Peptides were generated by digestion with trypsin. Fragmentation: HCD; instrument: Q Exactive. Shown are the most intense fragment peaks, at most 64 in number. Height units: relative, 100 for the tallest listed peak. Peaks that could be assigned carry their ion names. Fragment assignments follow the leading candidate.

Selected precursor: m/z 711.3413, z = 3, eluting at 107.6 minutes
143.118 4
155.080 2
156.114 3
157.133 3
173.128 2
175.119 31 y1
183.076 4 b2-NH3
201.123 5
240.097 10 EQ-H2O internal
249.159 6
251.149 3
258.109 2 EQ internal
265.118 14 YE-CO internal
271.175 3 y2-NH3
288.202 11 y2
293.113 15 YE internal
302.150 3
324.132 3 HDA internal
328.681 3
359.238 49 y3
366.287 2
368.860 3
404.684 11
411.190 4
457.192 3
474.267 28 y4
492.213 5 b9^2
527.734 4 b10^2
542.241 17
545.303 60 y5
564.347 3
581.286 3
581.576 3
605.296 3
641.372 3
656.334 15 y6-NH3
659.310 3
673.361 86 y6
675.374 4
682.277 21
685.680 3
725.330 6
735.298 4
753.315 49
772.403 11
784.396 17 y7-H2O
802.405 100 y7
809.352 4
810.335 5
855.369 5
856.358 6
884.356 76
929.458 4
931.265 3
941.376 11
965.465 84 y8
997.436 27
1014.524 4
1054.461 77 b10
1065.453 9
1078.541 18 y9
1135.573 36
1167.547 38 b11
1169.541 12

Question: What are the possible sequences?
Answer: AQSEHDAMIALYEQADALR, probability 99%